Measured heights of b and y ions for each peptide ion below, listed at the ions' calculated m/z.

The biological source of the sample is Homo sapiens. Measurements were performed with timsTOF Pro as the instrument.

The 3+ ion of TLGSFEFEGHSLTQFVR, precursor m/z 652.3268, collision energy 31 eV
549.314	61 y4
653.309	84 b12++
725.360	65 y12++
763.446	33 y6
842.410	77 y14++
850.478	42 y7
870.921	55 y15++
890.931	77 b16++
1044.558	42 y9
1173.601	100 y10

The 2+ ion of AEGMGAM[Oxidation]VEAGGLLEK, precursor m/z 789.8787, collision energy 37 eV
258.108	71 b3
389.239	61 y3
446.170	97 b5
502.324	89 y4
517.208	65 b6
559.345	65 y5
616.366	75 y6
664.243	53 b7
687.404	55 y7
763.311	41 b8
816.446	100 y8
915.515	65 y9
1062.550	49 y10
1133.587	75 y11
1190.609	43 y12

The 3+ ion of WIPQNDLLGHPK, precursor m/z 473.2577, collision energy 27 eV
244.166	22 y2
300.171	18 b2
332.711	19 y6++
381.224	19 y3
397.223	16 b3
438.246	58 y4
447.246	25 y8++
511.275	14 y9++
525.282	23 b4
551.330	71 y5
559.801	100 y10++
616.343	18 y11++
636.330	11 b11++
639.325	12 b5
664.414	35 y6
754.352	13 b6
779.441	25 y7
867.436	12 b7
893.484	62 y8
1021.543	18 y9
1118.595	15 y10

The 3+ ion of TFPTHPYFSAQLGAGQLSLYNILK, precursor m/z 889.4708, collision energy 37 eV
487.324	33 y4
584.283	27 b5
638.867	100 y12++
639.301	73 b11++
650.387	56 y5
695.409	94 y13++
695.843	90 b12++
724.354	92 b13++
763.471	80 y6
850.503	44 y7
852.412	7 b16++
908.954	74 b17++
952.471	85 b18++
963.587	42 y8
1042.065	80 y19++
1078.499	52 b9
1090.544	63 b20++
1091.646	54 y9
1148.667	74 y10
1149.536	9 b10
1219.704	14 y11
1276.726	17 y12
1277.595	9 b11

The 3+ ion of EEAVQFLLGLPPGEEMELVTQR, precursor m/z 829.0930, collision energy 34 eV
404.225	34 y3
429.198	20 b4
503.294	18 y4
616.378	22 y5
644.814	32 y11++
693.340	100 y12++
704.325	17 b6
745.420	29 y6
778.393	22 y14++
817.409	16 b7
834.935	27 y15++
876.461	24 y7
930.493	20 b8
987.515	32 b9
1005.503	21 y8
1029.040	9 y18++
1100.599	31 b10
1288.620	16 y11
1385.673	15 y12
1555.778	22 y14

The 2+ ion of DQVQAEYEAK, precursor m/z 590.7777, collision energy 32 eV
244.093	59 b2
510.256	62 y4
639.298	43 y5
710.336	65 y6
838.394	100 y7
937.463	63 y8

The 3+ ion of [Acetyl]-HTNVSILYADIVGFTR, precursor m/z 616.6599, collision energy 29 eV
521.272	100 y9++
577.814	93 y10++
579.325	75 y5
807.436	68 y7
1041.536	51 y9

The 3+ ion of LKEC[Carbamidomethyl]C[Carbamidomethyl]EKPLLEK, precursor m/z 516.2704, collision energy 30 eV
242.186	11 b2
276.155	27 y2
300.192	8 y5++
346.149	1 b5++
364.239	2 y6++
371.229	13 b3
389.239	26 y3
410.670	6 b6++
428.761	1 y7++
474.717	4 b7++
502.324	18 y4
508.776	7 y8++
523.244	10 b8++
531.260	17 b4
579.786	18 b9++
588.791	22 y9++
599.376	100 y5
636.328	6 b10++
653.312	51 y10++
691.290	16 b5
700.849	4 b11++
717.360	53 y11++
727.471	33 y6
820.333	17 b6
856.514	20 y7
948.428	19 b7
1016.544	18 y8
1045.480	11 b8
1158.565	8 b9
1176.575	11 y9
1271.649	2 b10
1305.618	6 y10

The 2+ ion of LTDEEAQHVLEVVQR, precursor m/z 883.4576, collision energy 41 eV
501.314	51 y4
630.357	100 y5
743.441	98 y6
787.347	99 b7
842.509	33 y7
924.406	52 b8
979.568	48 y8
1023.474	27 b9
1107.627	73 y9
1136.558	56 b10
1178.664	38 y10
1265.601	48 b11